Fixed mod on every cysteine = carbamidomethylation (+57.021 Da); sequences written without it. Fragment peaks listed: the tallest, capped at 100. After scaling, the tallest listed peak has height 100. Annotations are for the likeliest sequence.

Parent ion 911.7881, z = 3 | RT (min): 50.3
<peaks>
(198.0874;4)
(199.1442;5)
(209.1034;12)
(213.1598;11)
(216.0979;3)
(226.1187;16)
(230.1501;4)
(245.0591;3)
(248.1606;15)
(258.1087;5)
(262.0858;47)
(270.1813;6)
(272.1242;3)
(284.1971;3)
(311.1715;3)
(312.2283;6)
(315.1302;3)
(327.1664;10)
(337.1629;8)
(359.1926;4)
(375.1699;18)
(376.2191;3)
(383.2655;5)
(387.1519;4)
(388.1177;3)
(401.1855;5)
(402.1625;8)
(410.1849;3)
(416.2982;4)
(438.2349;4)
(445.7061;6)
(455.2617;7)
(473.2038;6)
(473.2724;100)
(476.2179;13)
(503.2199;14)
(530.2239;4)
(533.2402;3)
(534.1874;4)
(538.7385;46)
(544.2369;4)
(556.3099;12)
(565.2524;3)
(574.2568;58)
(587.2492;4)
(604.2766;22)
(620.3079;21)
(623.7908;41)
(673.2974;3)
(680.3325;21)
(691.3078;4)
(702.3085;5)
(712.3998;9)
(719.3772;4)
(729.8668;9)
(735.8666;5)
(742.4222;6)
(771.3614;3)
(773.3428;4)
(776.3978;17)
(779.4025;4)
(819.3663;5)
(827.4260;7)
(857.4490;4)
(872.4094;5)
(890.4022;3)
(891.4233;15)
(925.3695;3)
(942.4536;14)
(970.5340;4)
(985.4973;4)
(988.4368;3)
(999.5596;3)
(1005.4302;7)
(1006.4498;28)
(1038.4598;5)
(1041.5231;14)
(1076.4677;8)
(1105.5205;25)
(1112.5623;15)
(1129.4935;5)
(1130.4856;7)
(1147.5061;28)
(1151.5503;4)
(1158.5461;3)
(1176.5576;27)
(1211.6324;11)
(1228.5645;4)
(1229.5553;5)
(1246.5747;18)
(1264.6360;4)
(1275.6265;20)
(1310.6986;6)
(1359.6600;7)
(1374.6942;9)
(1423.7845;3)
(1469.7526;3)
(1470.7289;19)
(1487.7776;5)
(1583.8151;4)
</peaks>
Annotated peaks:
y4 473.27
b2 262.09
y9 1006.45
b12 1147.51
y11 1176.56
y10 1105.52
b6 604.28
y5 620.31
y12 1275.63
b3 375.17
b13 1246.57
y7 776.40
internal PQ 226.12
y11-CH4SO 1112.56
y2 248.16
y8 891.42
y9-CH4SO 942.45
y10-CH4SO 1041.52
b4 476.22
y5-CH4SO 556.31
internal VL 213.16
y12-CH4SO 1211.63
internal PQT 327.17
y7-CH4SO 712.40
y13 1374.69
internal SQAD 402.16
b11 1076.47
y8-CH4SO 827.43
y4-H2O 455.26
b12-NH3 1130.49
b10 1005.43
b14 1359.66
internal VLV 312.23
internal VVA 270.18
y13-CH4SO 1310.70
b12-H2O 1129.49
b13-NH3 1229.56
internal ADA 258.11
internal AVLV 383.27
y14 1487.78
internal VV 199.14
internal GVM[+15.9949]P 401.19
b8 819.37
y6 719.38
internal VDDG 387.15
b7 691.31
y3-NH3 359.19
y2-H2O 230.15
b6-NH3 587.25
b2-CH4SO 198.09
b13-H2O 1228.56
y14-CH4SO 1423.78
y9-H2O 988.44
b9 890.40
b3-CH4SO 311.17
b2-NH3 245.06
internal AVL 284.20
b5 533.24
internal SQ 216.10
internal DGV 272.12
y11-H2O 1158.55
y3 376.22
b7-H2O 673.30
internal QAD 315.13
Likeliest peptide: NM[+15.9949]ITGASQADAAVLVVAVDDGVM[+15.9949]PQTK
Match probability: 99%
Modifications: oxidation on M2 and oxidation on M23
Share of listed intensity explained: 68%
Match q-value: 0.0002
Taxon: Methanothermobacter thermautotrophicus

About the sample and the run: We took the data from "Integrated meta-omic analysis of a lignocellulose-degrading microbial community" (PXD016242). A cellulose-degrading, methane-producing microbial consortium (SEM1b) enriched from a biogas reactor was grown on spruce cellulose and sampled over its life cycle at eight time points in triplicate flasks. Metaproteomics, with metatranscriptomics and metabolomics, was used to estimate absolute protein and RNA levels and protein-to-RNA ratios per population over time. Sample conditions: organism: SEM1b microbial consortium (Ruminiclostridium thermocellum, Coprothermobacter proteolyticus, Methanothermobacter thermautotrophicus and others); material: cells from culture; medium: spruce cellulose medium; time: 23 h. Digestion was done with trypsin. How were the spectra acquired? On Q Exactive, using HCD.